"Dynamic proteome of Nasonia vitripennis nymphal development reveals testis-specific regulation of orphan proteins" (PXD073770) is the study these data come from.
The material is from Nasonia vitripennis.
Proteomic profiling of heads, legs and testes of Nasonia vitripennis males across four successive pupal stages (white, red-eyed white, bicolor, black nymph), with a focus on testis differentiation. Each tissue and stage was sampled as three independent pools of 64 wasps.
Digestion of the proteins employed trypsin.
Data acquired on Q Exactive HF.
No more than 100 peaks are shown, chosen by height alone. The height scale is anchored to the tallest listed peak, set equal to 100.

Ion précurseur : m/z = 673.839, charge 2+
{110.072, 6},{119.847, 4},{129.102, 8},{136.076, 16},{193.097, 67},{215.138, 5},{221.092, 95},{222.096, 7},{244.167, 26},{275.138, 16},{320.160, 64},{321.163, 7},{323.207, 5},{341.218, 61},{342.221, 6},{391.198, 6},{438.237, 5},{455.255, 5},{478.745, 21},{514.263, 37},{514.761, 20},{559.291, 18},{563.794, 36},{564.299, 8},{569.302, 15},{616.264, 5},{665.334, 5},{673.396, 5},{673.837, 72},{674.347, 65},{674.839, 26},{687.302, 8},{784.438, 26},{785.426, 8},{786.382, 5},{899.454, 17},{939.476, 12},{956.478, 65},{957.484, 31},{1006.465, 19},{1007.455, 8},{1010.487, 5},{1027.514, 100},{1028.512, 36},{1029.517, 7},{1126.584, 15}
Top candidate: GYVAGDSKNNPPK
Confidence: confident, 99%
PTMs: none; Calculated monoisotopic mass: 1345.6626 Da; Matched intensity: 83%; Order not shown by the fragments: G1-Y2, S7-K8, P12-K13
Peaks accounted for: 244.167 [y2], 341.218 [y3], 455.255 [y4], 569.302 [y5], 784.438 [y7], 899.454 [y8], 956.478 [y9], 478.745 [y9++], 1027.514 [y10], 514.263 [y10++], 1126.584 [y11], 563.794 [y11++], 221.092 [b2], 320.160 [b3], 391.198 [b4], 1006.465 [b10], 129.102 [y1-H2O], 323.207 [y3-H2O], 438.237 [y4-NH3], 1010.487 [y10-NH3], 193.097 [a2], 665.334 [parent-NH3++], 673.837 [parent++], 136.076 [Imm-Y], 222.096 [b2 13C], 321.163 [b3 13C], 342.221 [y3 13C], 514.761 [y10++ 13C], 564.299 [y11++ 13C], 957.484 [y9 13C], 1028.512 [y10 13C], 1029.517 [y10 13C2]